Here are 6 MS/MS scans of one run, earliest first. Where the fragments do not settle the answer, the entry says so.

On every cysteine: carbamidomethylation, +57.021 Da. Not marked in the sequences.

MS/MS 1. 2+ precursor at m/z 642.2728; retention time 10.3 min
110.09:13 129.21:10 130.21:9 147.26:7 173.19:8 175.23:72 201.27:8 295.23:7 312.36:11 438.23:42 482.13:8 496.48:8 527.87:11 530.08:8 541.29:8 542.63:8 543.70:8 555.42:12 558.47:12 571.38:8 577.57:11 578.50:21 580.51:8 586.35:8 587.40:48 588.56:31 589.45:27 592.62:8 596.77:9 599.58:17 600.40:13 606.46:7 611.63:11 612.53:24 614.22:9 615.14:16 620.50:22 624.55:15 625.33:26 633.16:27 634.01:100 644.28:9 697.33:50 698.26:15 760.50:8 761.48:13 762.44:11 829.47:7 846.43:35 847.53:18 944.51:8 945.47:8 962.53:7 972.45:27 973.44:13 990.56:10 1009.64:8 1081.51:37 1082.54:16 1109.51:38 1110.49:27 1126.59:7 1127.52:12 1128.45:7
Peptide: AAGTDGSDFQHR with a sodium ion in place of a proton (+21.982 Da); the site is not settled (probable, 90%)
Fragment assignments:
110.09 13 H immonium
129.21 10 unknown
130.21 9 unknown
147.26 7 unknown
173.19 8 unknown
175.23 72 y1
201.27 8 unknown
295.23 7 y2-NH3
312.36 11 y2
438.23 42 b5
482.13 8 unknown
496.48 8 unknown
527.87 11 unknown
530.08 8 unknown
541.29 8 unknown
542.63 8 unknown
543.70 8 unknown
555.42 12 b11++
558.47 12 unknown
571.38 8 y10++
577.57 11 unknown
578.50 21 unknown
580.51 8 unknown
586.35 8 unknown
587.40 48 y4
588.56 31 unknown
589.45 27 unknown
592.62 8 unknown
596.77 9 unknown
599.58 17 unknown
600.40 13 unknown
606.46 7 unknown
611.63 11 unknown
612.53 24 unknown
614.22 9 unknown
615.14 16 unknown
620.50 22 unknown
624.55 15 unknown
625.33 26 unknown
633.16 27 prec-H2O++
634.01 100 unknown
644.28 9 unknown
697.33 50 b8
698.26 15 b8 isotope
760.50 8 unknown
761.48 13 unknown
762.44 11 unknown
829.47 7 y7-NH3
846.43 35 y7
847.53 18 y7 isotope
944.51 8 a10
945.47 8 unknown
962.53 7 unknown
972.45 27 b10
973.44 13 b10 isotope
990.56 10 unknown
1009.64 8 unknown
1081.51 37 unknown
1082.54 16 unknown
1109.51 38 b11
1110.49 27 b11 isotope
1126.59 7 unknown
1127.52 12 unknown
1128.45 7 unknown

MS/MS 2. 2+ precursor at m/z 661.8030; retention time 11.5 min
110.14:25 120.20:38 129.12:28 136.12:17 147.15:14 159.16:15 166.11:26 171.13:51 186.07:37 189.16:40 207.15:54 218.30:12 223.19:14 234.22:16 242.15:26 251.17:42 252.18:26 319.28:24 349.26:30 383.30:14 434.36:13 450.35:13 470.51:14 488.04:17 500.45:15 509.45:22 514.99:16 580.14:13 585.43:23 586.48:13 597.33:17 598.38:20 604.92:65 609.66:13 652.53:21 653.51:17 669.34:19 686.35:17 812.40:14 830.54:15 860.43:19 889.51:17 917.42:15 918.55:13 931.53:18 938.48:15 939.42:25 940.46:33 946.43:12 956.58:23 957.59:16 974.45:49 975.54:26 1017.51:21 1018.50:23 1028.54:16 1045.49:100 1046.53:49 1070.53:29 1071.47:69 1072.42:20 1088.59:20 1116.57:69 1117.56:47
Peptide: GQYVHTGSSGAAST (confident, 99%)
Fragment assignments:
110.14 25 H immonium
120.20 38 y1
129.12 28 unknown
136.12 17 Y immonium
147.15 14 unknown
159.16 15 unknown
166.11 26 unknown
171.13 51 unknown
186.07 37 b2
189.16 40 y2-H2O
207.15 54 y2
218.30 12 unknown
223.19 14 unknown
234.22 16 unknown
242.15 26 unknown
251.17 42 unknown
252.18 26 unknown
319.28 24 unknown
349.26 30 y4
383.30 14 unknown
434.36 13 unknown
450.35 13 unknown
470.51 14 unknown
488.04 17 y11++ or b10++
500.45 15 unknown
509.45 22 unknown
514.99 16 unknown
580.14 13 unknown
585.43 23 b5
586.48 13 unknown
597.33 17 unknown
598.38 20 unknown
604.92 65 unknown
609.66 13 unknown
652.53 21 unknown
653.51 17 unknown
669.34 19 b6-NH3
686.35 17 b6
812.40 14 b8-H2O
830.54 15 b8
860.43 19 unknown
889.51 17 a9
917.42 15 b9
918.55 13 unknown
931.53 18 unknown
938.48 15 unknown
939.42 25 unknown
940.46 33 unknown
946.43 12 unknown
956.58 23 unknown
957.59 16 unknown
974.45 49 y11 or b10
975.54 26 unknown
1017.51 21 a11
1018.50 23 unknown
1028.54 16 b11-NH3
1045.49 100 b11
1046.53 49 b11 isotope
1070.53 29 unknown
1071.47 69 unknown
1072.42 20 unknown
1088.59 20 a12
1116.57 69 b12
1117.56 47 b12 isotope

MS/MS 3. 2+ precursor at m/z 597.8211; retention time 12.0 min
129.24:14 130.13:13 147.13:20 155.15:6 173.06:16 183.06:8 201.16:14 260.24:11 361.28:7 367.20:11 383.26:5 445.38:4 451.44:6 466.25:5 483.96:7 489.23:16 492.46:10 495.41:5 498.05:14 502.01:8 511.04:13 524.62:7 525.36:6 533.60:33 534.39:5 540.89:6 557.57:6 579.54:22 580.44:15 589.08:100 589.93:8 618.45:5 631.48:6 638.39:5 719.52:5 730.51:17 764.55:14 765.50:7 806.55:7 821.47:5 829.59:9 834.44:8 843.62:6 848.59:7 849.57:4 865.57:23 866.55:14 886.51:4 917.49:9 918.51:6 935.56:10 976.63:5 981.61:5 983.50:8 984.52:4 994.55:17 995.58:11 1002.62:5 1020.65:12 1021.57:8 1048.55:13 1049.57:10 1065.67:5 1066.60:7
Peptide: EAETGKPVTLK + a sodium ion in place of a proton (+21.982 Da) (site open) (probable, 90%)
Fragment assignments:
129.24 14 unknown
130.13 13 unknown
147.13 20 y1
155.15 6 unknown
173.06 16 a2
183.06 8 b2-H2O
201.16 14 b2
260.24 11 y2
361.28 7 y3
367.20 11 unknown
383.26 5 unknown
445.38 4 unknown
451.44 6 unknown
466.25 5 unknown
483.96 7 unknown
489.23 16 unknown
492.46 10 unknown
495.41 5 unknown
498.05 14 y9++
502.01 8 unknown
511.04 13 unknown
524.62 7 unknown
525.36 6 unknown
533.60 33 y10++
534.39 5 unknown
540.89 6 unknown
557.57 6 unknown
579.54 22 unknown
580.44 15 unknown
589.08 100 prec-H2O++
589.93 8 unknown
618.45 5 unknown
631.48 6 unknown
638.39 5 b6
719.52 5 unknown
730.51 17 unknown
764.55 14 unknown
765.50 7 unknown
806.55 7 unknown
821.47 5 unknown
829.59 9 unknown
834.44 8 b8
843.62 6 y8
848.59 7 unknown
849.57 4 unknown
865.57 23 unknown
866.55 14 unknown
886.51 4 unknown
917.49 9 b9-H2O
918.51 6 unknown
935.56 10 b9
976.63 5 y9-H2O
981.61 5 unknown
983.50 8 unknown
984.52 4 unknown
994.55 17 y9
995.58 11 y9 isotope
1002.62 5 unknown
1020.65 12 unknown
1021.57 8 unknown
1048.55 13 b10
1049.57 10 b10 isotope
1065.67 5 y10
1066.60 7 unknown

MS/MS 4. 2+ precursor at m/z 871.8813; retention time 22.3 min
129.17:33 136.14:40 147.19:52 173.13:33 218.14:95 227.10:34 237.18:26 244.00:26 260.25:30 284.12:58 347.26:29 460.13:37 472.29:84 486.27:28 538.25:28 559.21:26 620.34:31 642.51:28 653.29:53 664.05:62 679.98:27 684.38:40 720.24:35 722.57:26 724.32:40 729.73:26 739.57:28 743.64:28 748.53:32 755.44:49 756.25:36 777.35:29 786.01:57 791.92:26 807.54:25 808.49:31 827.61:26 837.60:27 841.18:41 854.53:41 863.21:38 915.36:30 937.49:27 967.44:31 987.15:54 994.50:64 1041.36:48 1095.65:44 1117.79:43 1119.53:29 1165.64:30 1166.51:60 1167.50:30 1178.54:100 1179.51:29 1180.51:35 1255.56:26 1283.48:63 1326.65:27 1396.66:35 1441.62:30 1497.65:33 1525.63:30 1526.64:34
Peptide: ATEDCATGATGPELEAK and a sodium ion in place of a proton (+21.982 Da), position not fixed by the fragments (probable, 90%)
Fragment assignments:
129.17 33 y1-H2O
136.14 40 unknown
147.19 52 y1
173.13 33 b2
218.14 95 y2
227.10 34 unknown
237.18 26 unknown
244.00 26 unknown
260.25 30 unknown
284.12 58 b3-H2O
347.26 29 y3
460.13 37 y4
472.29 84 unknown
486.27 28 unknown
538.25 28 unknown
559.21 26 b5-H2O
620.34 31 unknown
642.51 28 unknown
653.29 53 unknown
664.05 62 y13++
679.98 27 unknown
684.38 40 unknown
720.24 35 unknown
722.57 26 unknown
724.32 40 unknown
729.73 26 unknown
739.57 28 unknown
743.64 28 unknown
748.53 32 unknown
755.44 49 unknown
756.25 36 unknown
777.35 29 unknown
786.01 57 y15++
791.92 26 unknown
807.54 25 unknown
808.49 31 unknown
827.61 26 y16-H2O++
837.60 27 unknown
841.18 41 unknown
854.53 41 unknown
863.21 38 prec-H2O++
915.36 30 unknown
937.49 27 y9
967.44 31 unknown
987.15 54 unknown
994.50 64 y10
1041.36 48 unknown
1095.65 44 y11
1117.79 43 unknown
1119.53 29 unknown
1165.64 30 unknown
1166.51 60 y12
1167.50 30 y12 isotope
1178.54 100 unknown
1179.51 29 unknown
1180.51 35 unknown
1255.56 26 a13
1283.48 63 b13
1326.65 27 y13
1396.66 35 b14
1441.62 30 y14
1497.65 33 unknown
1525.63 30 b15
1526.64 34 b15 isotope

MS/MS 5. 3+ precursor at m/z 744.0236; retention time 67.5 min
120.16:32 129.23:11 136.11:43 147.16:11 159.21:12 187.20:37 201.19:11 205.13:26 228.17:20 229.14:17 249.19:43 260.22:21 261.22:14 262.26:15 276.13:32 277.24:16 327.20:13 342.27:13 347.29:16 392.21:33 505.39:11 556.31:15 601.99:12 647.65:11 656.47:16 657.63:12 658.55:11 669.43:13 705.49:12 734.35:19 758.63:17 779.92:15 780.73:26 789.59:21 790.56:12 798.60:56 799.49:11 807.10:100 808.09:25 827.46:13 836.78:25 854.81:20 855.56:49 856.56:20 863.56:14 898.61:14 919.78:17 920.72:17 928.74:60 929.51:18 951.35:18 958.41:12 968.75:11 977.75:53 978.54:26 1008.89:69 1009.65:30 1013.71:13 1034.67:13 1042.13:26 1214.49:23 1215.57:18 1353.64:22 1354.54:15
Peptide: FGAVFLWDSGSSVGEITGHNK, carrying a sodium ion in place of a proton (+21.982 Da) at an undetermined site (probable, 90%)
Fragment assignments:
120.16 32 F immonium
129.23 11 y1-H2O
136.11 43 unknown
147.16 11 y1
159.21 12 W immonium
187.20 37 b2-H2O
201.19 11 unknown
205.13 26 b2
228.17 20 y4++
229.14 17 unknown
249.19 43 unknown
260.22 21 unknown
261.22 14 unknown
262.26 15 unknown
276.13 32 b3
277.24 16 unknown
327.20 13 unknown
342.27 13 unknown
347.29 16 a4
392.21 33 unknown
505.39 11 unknown
556.31 15 y5
601.99 12 unknown
647.65 11 unknown
656.47 16 unknown
657.63 12 unknown
658.55 11 unknown
669.43 13 y6
705.49 12 y14++
734.35 19 unknown
758.63 17 unknown
779.92 15 unknown
780.73 26 unknown
789.59 21 y15-H2O++
790.56 12 unknown
798.60 56 y7 or y15++
799.49 11 unknown
807.10 100 unknown
808.09 25 unknown
827.46 13 unknown
836.78 25 unknown
854.81 20 unknown
855.56 49 y8
856.56 20 y8 isotope
863.56 14 unknown
898.61 14 unknown
919.78 17 unknown
920.72 17 unknown
928.74 60 y17++
929.51 18 unknown
951.35 18 unknown
958.41 12 b8
968.75 11 unknown
977.75 53 y18++
978.54 26 unknown
1008.89 69 unknown
1009.65 30 unknown
1013.71 13 y19++
1034.67 13 unknown
1042.13 26 y20++
1214.49 23 unknown
1215.57 18 unknown
1353.64 22 unknown
1354.54 15 unknown

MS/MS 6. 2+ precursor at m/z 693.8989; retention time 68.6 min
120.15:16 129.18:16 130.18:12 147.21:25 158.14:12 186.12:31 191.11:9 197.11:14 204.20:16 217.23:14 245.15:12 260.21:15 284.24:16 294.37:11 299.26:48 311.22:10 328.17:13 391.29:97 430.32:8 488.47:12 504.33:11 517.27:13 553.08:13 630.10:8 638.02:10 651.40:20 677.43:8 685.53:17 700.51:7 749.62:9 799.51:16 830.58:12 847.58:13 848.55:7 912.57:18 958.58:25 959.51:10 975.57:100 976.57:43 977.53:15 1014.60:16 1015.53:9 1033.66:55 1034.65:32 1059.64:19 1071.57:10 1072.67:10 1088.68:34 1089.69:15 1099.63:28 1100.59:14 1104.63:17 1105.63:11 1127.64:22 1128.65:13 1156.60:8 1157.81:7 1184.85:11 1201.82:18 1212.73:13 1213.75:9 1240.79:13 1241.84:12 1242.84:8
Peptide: none found

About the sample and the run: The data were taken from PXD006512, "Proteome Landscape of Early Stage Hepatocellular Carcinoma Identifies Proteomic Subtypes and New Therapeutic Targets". The sample under study is from Homo sapiens. The peptides come from proteins digested with trypsin. Mass spectrometer Orbitrap Fusion, fragmentation HCD. Fragment masses are of low resolution, good to about 0.5 m/z.